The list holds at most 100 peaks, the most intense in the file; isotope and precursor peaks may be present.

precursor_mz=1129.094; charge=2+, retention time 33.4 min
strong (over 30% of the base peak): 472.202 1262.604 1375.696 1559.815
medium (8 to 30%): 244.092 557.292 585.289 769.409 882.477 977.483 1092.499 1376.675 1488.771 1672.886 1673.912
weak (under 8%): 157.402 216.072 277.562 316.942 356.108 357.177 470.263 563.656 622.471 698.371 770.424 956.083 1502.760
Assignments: [(977.483, "y8"), (1092.499, "y9"), (1262.604, "y11"), (1375.696, "y12"), (1488.771, "y13"), (1559.815, "y14"), (1672.886, "y15"), (357.177, "b3"), (472.202, "b4"), (585.289, "b5"), (698.371, "b6"), (769.409, "b7"), (882.477, "b8"), (557.292, "a5"), (244.092, "int. QD"), (470.263, "int. LQDI"), (770.424, "b7 isotope"), (1673.912, "y15 isotope")]
Possible sequences: {"DLQDIIAILGLDELSEEDKK": "90%"}
PTMs: none
Share of listed intensity explained: 89%
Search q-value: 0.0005
Organism: Helicobacter pylori
Residues whose order the peaks leave open: D1-Q3, G10-L11, E13-K20

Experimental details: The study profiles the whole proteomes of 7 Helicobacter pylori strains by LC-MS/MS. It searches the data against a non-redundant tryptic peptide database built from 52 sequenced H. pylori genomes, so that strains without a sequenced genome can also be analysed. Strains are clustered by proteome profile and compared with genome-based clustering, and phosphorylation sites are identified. Sample conditions: organism: Helicobacter pylori. Protease: trypsin.